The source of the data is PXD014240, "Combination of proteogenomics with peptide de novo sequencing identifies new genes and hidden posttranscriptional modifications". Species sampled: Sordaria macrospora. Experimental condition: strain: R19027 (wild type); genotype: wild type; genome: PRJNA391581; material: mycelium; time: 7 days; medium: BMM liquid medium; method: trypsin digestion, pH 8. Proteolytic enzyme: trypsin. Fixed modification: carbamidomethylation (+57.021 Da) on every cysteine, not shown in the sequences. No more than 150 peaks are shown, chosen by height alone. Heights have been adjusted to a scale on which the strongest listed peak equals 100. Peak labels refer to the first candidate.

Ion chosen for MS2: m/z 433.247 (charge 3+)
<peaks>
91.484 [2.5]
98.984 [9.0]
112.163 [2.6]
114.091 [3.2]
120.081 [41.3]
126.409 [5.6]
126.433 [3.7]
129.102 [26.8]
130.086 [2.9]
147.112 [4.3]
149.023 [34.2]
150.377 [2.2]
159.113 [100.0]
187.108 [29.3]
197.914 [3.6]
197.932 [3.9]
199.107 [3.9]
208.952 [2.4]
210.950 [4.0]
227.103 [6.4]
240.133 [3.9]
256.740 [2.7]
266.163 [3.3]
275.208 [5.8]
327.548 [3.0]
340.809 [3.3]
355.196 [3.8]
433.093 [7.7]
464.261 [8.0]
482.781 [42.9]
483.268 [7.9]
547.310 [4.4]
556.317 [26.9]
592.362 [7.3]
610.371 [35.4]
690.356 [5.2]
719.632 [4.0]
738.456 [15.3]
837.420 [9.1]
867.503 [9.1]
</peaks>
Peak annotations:
Imm-F: 120.081
y1-18: 129.102
y1-17: 130.086
y1: 147.112
a2: 159.113
b2: 187.108
int PT: 199.107
int PE: 227.103
int HK: 266.163
y2: 275.208
int PEK: 355.196
int KPTH: 464.261
y8^2: 482.781
y9-18^2: 547.310
y9^2: 556.317
y5-18: 592.362
y5: 610.371
int PEKPTH: 690.356
y6: 738.456
y7: 867.503
Peptide call: SVFPEKPTHKK, secure
Mods: none
Elemental formula: C60H96N16O16
Calculated monoisotopic mass: 1296.7190 Da
Backbone bonds with an ion: 7 of 10
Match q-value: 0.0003
Residues whose order the peaks leave open: S1-V2, P7-H9